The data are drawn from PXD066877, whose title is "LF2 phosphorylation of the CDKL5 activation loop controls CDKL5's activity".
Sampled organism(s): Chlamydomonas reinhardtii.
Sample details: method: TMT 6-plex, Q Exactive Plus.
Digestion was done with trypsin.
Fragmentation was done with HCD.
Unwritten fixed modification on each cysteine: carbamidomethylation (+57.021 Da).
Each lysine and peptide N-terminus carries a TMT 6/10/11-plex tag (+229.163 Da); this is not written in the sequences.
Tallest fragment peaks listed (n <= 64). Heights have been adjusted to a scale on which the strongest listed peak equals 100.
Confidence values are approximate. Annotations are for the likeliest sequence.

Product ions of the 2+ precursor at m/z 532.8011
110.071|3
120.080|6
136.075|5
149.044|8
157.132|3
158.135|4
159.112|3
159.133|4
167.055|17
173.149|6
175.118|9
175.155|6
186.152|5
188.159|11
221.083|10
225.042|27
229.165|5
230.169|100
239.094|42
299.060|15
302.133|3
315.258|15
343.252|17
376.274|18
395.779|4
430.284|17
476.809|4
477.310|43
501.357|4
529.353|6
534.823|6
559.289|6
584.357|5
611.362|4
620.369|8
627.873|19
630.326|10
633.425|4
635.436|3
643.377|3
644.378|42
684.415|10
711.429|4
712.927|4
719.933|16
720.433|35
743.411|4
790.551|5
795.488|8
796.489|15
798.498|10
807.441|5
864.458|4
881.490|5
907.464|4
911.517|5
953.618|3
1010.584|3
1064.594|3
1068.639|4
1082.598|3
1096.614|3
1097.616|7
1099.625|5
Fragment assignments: y1 = 175.118; b3 = 559.289; b4 = 630.326; b5 = 743.411; prec = 1064.594; imm F = 120.080; tag ion = 230.169
Possible sequences:
  EAEALFR: 0.90
Bonds covered: 4 of 6
Residues whose order the peaks leave open: E1-E3
Probably mixed in: LSVDYGKK [z=3] - y1 = 376.274; b2 = 430.284; b3 = 529.353; b4 = 644.378; y3 = 790.551; b5 = 807.441; y4 = 953.618; y5 = 1068.639